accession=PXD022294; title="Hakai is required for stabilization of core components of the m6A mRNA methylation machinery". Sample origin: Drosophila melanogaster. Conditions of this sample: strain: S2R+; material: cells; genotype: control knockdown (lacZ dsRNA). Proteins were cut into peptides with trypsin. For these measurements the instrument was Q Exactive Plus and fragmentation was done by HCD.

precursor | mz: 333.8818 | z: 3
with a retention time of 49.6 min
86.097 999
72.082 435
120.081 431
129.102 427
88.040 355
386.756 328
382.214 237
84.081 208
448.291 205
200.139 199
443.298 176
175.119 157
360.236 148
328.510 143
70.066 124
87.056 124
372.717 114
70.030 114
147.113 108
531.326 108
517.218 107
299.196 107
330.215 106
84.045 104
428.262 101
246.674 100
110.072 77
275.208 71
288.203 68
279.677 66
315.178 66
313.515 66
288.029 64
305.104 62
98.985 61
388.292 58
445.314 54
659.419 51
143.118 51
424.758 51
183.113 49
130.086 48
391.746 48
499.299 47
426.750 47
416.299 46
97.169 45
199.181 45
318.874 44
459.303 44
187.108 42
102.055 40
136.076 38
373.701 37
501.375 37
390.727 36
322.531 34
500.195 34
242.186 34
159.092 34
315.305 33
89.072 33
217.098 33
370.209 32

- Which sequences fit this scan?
  NLLKDKIR
Confidence: 0.99
Alternatives: none close

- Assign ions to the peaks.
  [(86.097, "imm. L/I"), (88.040, "imm. D"), (386.756, "y6^2"), (84.081, "imm. K-NH3"), (200.139, "a2"), (443.298, "y7^2"), (175.119, "y1"), (87.056, "a1"), (531.326, "y4"), (330.215, "y5^2"), (288.203, "y2"), (659.419, "y5"), (416.299, "y3")]
Probably mixed in: RASLALIKK, charge 3, m/z 333.89; its peaks: y1 147.113, y2 275.208, b3 315.178, y3 388.292, b4 428.262, b5 499.299, y4 501.375